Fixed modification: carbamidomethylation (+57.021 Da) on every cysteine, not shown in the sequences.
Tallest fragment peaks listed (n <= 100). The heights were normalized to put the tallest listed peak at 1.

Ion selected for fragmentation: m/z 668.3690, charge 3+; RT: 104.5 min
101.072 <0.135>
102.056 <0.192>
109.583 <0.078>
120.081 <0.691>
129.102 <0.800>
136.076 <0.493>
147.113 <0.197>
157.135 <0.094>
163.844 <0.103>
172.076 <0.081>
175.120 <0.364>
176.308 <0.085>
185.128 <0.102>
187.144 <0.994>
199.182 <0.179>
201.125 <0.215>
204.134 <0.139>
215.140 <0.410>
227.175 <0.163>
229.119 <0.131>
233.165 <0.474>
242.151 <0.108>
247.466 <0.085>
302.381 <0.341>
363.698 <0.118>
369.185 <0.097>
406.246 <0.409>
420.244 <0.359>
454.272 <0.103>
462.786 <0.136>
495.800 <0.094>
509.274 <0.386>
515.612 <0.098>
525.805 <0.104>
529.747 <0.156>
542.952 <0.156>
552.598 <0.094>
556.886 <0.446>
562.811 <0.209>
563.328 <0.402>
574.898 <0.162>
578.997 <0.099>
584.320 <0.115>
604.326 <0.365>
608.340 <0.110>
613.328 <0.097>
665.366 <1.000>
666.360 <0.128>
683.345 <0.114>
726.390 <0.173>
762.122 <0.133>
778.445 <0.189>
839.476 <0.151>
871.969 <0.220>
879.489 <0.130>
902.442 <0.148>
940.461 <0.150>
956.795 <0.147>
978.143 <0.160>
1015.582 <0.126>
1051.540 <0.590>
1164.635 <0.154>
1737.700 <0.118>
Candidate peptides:
1. [+42.0106]-VKIGHYVLGDTLGVGTFGK (confident)
Precursor mass error: -1.8 ppm
Intensity explained: 41%
Bonds covered: 9 of 18
From protein: 5'-AMP-activated protein kinase catalytic subunit alpha-2 (PRKAA2, P54646)
Position in protein: 11-29
Observed mass: 2002.085 Da
Order not fixed by the main ion series: V1-V7, G9-D10, G15-F17
Annotated peaks: 120.081 (imm. F), 129.102 (y1-18), 136.076 (imm. Y), 147.113 (y1), 204.134 (y2), 420.244 (b7^2), 509.274 (y5), 562.811 (b10^2), 604.326 (b11-18^2), 608.340 (y6), 613.328 (b11^2), 665.366 (y7), 778.445 (y8), 839.476 (b7), 879.489 (y9), 1051.540 (y11), 1164.635 (y12)

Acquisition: The sample was sourced from Homo sapiens. Sample details: material: cultured breast cancer cells. The proteins had been digested by trypsin. MS/MS fragmentation: HCD.